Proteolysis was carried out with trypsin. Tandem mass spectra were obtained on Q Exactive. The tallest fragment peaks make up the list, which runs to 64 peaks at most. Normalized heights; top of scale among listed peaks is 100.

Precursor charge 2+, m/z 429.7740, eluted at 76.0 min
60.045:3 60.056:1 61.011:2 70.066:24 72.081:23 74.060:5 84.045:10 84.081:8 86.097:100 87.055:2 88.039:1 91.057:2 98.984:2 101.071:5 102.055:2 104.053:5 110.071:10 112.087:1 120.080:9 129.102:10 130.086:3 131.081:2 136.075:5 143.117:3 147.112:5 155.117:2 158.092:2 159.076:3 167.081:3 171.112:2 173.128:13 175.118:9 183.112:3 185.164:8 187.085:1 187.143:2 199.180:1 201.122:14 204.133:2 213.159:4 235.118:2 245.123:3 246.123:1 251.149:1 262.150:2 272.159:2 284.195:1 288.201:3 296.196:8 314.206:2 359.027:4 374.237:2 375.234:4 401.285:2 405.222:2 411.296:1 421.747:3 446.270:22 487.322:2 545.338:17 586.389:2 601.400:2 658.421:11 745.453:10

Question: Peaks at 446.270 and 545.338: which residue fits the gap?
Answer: Gap 99.068: valine (V), residue mass 99.068.

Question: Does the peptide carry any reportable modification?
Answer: The answer is no.

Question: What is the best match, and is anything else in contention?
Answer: LSLVALSR (very high)

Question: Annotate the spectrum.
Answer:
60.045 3 imm S
60.056 1 unknown
61.011 2 unknown
70.066 24 unknown
72.081 23 imm V
74.060 5 unknown
84.045 10 unknown
84.081 8 unknown
86.097 100 imm L/I
87.055 2 unknown
88.039 1 unknown
91.057 2 unknown
98.984 2 unknown
101.071 5 unknown
102.055 2 unknown
104.053 5 unknown
110.071 10 unknown
112.087 1 imm R-NH3
120.080 9 unknown
129.102 10 unknown
130.086 3 unknown
131.081 2 unknown
136.075 5 unknown
143.117 3 internal VA-CO
147.112 5 unknown
155.117 2 unknown
158.092 2 y1-NH3
159.076 3 unknown
167.081 3 unknown
171.112 2 internal VA
173.128 13 a2
175.118 9 y1
183.112 3 b2-H2O
185.164 8 internal LV-CO
187.085 1 unknown
187.143 2 unknown
199.180 1 unknown
201.122 14 b2
204.133 2 unknown
213.159 4 internal LV
235.118 2 unknown
245.123 3 y2-NH3
246.123 1 unknown
251.149 1 unknown
262.150 2 y2
272.159 2 internal ALS
284.195 1 internal LVA
288.201 3 unknown
296.196 8 b3-H2O
314.206 2 b3
359.027 4 unknown
374.237 2 unknown
375.234 4 y3
401.285 2 unknown
405.222 2 unknown
411.296 1 unknown
421.747 3 unknown
446.270 22 y4
487.322 2 unknown
545.338 17 y5
586.389 2 unknown
601.400 2 unknown
658.421 11 y6
745.453 10 y7

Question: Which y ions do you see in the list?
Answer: y1, y2, y3, y4, y5, y6 and y7.